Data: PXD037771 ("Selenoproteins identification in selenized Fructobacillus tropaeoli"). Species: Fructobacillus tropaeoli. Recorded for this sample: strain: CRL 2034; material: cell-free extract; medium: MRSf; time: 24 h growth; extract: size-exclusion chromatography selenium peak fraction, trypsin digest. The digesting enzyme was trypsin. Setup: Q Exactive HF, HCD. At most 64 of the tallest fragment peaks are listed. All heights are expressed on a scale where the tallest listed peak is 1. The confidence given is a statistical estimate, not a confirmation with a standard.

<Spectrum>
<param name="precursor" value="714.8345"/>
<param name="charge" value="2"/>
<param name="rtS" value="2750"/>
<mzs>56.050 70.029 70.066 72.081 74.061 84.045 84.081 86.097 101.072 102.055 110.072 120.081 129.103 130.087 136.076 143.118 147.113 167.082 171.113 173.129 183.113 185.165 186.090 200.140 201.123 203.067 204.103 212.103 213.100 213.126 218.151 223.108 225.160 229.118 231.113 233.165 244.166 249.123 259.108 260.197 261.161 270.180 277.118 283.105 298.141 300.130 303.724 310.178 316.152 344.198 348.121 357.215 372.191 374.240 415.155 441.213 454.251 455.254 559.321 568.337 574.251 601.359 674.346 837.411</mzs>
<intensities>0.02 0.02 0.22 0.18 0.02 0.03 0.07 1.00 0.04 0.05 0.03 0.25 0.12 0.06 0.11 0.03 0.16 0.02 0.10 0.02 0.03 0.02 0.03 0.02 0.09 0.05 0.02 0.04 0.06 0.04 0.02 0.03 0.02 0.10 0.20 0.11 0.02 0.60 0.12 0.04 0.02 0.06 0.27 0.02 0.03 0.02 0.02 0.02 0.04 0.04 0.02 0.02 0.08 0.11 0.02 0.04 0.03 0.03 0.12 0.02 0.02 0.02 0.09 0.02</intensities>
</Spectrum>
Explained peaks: 147.113 y1 +K; 260.197 y2 +L; 374.240 y3 +N; 559.321 y5 +GQ; 674.346 y6 +D; 837.411 y7 +Y; 277.118 b2 +EF; 129.103 y1-H2O; 130.087 y1-NH3; 357.215 y3-NH3; 259.108 b2-H2O; 372.191 b3-H2O; 574.251 b5-H2O; 102.055 a1; 249.123 a2; 201.123 internal LD-CO; 203.067 internal DS; 229.118 internal LD; 233.165 internal FL-CO; 261.161 internal FL; 298.141 internal LDS-H2O; 300.130 internal GQN; 316.152 internal LDS; 415.155 internal DGQN; 84.045 imm. E-H2O; 84.081 imm. K-NH3; 86.097 imm. L/I; 101.072 imm. Q; 120.081 imm. F; 136.076 imm. Y
Leading candidate: EFLDSYDGQNLK
Certainty: 99%
Alternatives: -
Modified residues: none; Chemical formula: C63H93N15O23; Precursor mass error: -1.7 ppm; Cleavages seen: 7 of 11; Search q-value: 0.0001; Precursor neutral mass: 1427.654 Da; Order not fixed by the main ion series: E1-F2, L3-S5, G8-Q9